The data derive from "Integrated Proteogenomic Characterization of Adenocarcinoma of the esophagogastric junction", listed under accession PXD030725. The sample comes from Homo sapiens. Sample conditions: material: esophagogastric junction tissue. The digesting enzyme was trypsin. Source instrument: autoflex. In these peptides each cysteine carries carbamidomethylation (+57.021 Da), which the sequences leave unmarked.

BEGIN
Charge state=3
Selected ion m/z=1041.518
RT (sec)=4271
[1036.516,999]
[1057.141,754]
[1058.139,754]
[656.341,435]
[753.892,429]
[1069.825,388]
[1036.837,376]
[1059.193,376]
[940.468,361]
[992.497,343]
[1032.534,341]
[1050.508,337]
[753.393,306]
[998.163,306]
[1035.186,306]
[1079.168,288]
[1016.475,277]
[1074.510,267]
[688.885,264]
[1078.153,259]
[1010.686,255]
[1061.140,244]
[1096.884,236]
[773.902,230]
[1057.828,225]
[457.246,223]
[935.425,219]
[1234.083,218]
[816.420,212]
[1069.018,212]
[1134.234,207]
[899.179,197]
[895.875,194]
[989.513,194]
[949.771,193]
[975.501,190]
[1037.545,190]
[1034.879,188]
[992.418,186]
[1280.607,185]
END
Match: RPASHQTFPLQLESGQTVECTVAQYFK (60%); or none of these (40%)
Measured neutral mass: 3121.532 Da
Identified fragments: 656.34 y5, 753.89 b13^2+ isotope, 753.39 b13^2+, 1016.48 y8, 688.89 b12^2+, 457.25 y3, 1234.08 b22^2+, 816.42 b15-18^2+, 989.51 b18^2+